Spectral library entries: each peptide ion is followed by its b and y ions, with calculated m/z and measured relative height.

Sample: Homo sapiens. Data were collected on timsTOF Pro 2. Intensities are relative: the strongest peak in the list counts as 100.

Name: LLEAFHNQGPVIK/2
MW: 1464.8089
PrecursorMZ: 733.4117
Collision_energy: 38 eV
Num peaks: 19
260.197 74 y2
356.218 66 b3
359.265 52 y3
427.255 71 b4
456.318 59 y4
513.340 100 y5
574.324 73 b5
641.398 26 y6
711.382 25 b6
755.441 50 y7
825.425 54 b7
892.500 46 y8
953.484 78 b8
1010.505 18 b9
1039.568 96 y9
1107.558 26 b10
1110.605 53 y10
1206.627 40 b11
1239.648 18 y11

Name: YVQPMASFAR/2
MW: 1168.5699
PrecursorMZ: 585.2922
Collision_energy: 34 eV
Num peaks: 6
391.198 8 b3
480.257 40 y4
551.294 100 y5
682.334 39 y6
779.387 40 y7
907.445 49 y8

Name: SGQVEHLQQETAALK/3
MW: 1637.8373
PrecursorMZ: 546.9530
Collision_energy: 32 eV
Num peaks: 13
260.197 73 y2
501.230 20 b5
503.319 57 y5
569.814 100 y10++
632.361 6 y6
634.336 60 y11++
638.289 31 b6
683.870 34 y12++
879.432 12 b8
888.479 21 y8
1001.563 15 y9
1138.621 26 y10
1267.664 14 y11

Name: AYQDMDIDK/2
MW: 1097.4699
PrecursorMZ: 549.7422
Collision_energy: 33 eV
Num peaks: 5
375.224 100 y3
490.251 56 y4
621.291 54 y5
736.318 30 y6
864.377 66 y7

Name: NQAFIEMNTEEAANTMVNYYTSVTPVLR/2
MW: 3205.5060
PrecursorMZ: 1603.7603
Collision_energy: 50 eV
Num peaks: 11
484.324 100 y4
574.298 88 b5
585.372 22 y5
703.341 10 b6
771.472 57 y7
872.520 22 y8
948.424 72 b8
1049.472 56 b9
1178.515 34 b10
1307.557 36 b11
1312.690 40 y11

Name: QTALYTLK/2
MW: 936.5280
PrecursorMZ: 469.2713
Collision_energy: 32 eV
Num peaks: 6
260.197 82 y2
361.245 82 y3
524.308 100 y4
637.392 57 y5
708.429 78 y6
809.477 49 y7

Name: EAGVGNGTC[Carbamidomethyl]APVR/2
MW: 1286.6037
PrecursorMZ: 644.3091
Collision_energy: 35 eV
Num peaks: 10
258.108 100 b3
357.177 60 b4
371.240 37 y3
442.277 43 y4
602.308 59 y5
703.356 86 y6
760.377 42 y7
874.420 62 y8
931.441 48 y9
1087.531 70 y11